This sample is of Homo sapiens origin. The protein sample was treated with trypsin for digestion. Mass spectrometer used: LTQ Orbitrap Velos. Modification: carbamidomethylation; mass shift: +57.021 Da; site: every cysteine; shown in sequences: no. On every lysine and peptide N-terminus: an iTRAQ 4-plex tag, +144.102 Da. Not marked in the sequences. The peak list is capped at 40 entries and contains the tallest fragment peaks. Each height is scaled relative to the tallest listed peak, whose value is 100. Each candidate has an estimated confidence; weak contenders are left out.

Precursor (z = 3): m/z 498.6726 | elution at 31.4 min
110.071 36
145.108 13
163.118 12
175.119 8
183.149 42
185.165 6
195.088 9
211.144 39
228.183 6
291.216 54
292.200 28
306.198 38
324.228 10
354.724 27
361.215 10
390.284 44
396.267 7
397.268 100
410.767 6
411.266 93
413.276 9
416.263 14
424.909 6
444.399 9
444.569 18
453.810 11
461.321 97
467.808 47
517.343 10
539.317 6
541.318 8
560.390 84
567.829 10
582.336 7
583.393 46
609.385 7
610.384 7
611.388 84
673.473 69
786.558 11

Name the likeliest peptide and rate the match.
{"KGHPLLVAVK": 0.90}

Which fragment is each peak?
291.216 y1
390.284 y2
461.321 y3
560.390 y4
673.473 y5
786.558 y6
611.388 b3
306.198 b3^2+
354.724 b4^2+
411.266 b5^2+
467.808 b6^2+
517.343 b7^2+
583.393 a3
183.149 internal PL-CO
195.088 internal GH
211.144 internal PL
324.228 internal PLL
110.071 H immonium
145.108 tag ion

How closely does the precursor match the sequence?
Since the calculated m/z is 498.6679, the error works out to +9.4 ppm.

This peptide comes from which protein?
Epithelial discoidin domain-containing receptor 1 (DDR1, Q08345), residues 646 to 655.

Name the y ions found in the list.
y1, y2, y3, y4, y5 and y6.